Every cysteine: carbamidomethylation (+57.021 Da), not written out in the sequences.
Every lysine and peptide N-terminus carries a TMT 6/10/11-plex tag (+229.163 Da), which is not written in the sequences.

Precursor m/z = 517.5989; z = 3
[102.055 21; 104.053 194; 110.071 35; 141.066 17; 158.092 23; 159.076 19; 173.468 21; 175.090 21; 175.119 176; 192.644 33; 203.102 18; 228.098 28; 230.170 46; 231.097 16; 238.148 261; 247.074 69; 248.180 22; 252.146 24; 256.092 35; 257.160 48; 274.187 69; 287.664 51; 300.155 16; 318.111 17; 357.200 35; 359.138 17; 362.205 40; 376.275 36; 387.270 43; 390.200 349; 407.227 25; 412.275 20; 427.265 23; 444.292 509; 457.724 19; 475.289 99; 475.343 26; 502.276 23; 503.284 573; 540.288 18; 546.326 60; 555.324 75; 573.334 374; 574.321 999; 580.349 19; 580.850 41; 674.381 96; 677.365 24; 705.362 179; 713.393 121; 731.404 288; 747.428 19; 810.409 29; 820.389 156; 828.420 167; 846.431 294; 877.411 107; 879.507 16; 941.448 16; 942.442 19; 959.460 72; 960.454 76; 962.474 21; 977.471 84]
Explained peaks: y1 = 175.12 | y2 = 274.19 | y3 = 387.27 | y4 = 444.29 | y5 = 573.33 | y6 = 674.38 | y7 = 731.40 | y8 = 846.43 | y9 = 977.47 | b1 = 390.20 | b2 = 503.28 | b3 = 574.32 | b4 = 705.36 | b5 = 820.39 | b6 = 877.41 | y1-NH3 = 158.09 | y2-NH3 = 257.16 | y4-NH3 = 427.27 | y5-H2O = 555.32 | y7-H2O = 713.39 | y7-H2O^2+ = 357.20 | y8-H2O = 828.42 | y9-H2O = 959.46 | b7-H2O = 960.45 | a1 = 362.21 | a2 = 475.29 | a3 = 546.33 | a4 = 677.37 | int GT-H2O = 141.07 | int GT = 159.08 | int TE-CO = 203.10 | int TE = 231.10 | int MD = 247.07 | int EGL = 300.16 | int AMD = 318.11 | immonium E = 102.06 | immonium M = 104.05 | whole tag = 230.17
Top candidate: CIAMDGTEGLVR
Estimated confidence: 99%
Modifications: only the fixed ones
Monoisotopic mass: 1549.7795 Da
Matched intensity: 86%
Cleavages seen: 11 of 11
Protein's organism: Chaetomium thermophilum
Residues whose order the peaks leave open: none

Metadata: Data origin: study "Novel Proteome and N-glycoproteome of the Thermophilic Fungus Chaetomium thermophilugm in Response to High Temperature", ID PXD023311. In terms of species, the sample is from Thermochaetoides thermophila. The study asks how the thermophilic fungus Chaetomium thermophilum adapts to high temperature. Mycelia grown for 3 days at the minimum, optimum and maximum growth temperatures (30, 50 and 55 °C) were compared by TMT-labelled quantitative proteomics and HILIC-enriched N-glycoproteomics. Conditions of this sample: strain: CGMCC 3.17990; material: mycelium; medium: CCM medium; time: 3 days growth; temperature: 30, 50 and 55 °C mixed in one TMT set; fraction: 16. Digestion enzyme: trypsin. Fragmentation was carried out by HCD, with Q Exactive Plus as the instrument.